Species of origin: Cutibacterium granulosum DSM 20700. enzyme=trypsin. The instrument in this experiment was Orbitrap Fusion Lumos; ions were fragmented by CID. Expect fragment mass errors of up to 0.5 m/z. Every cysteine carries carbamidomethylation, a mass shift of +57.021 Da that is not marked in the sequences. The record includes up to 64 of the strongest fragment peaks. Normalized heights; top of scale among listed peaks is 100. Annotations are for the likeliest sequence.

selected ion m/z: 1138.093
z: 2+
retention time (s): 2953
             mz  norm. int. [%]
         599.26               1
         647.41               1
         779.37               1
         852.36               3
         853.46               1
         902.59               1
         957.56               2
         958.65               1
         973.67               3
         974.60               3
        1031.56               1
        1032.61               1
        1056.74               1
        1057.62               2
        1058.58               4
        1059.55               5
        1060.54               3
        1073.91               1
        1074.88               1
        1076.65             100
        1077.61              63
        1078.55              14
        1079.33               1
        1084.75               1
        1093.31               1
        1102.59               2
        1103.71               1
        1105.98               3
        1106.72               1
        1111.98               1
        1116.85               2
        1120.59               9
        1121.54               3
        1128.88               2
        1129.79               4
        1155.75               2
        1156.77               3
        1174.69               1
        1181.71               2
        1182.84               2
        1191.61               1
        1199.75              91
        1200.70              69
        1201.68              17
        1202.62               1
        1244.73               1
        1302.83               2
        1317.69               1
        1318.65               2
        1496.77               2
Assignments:
| m/z | ion |
|---|---|
| 1076.65 | y10 |
| 1199.75 | b11 |
| 1058.58 | y10-H2O |
| 1059.55 | y10-NH3 |
| 1060.54 | y10-NH3 iso1 |
| 1077.61 | y10 iso1 |
| 1200.70 | b11 iso1 |
Best hit: LRELTGVTTLDPSLANTASCR
Match confidence: 60%
Measured neutral mass: 2274.171 Da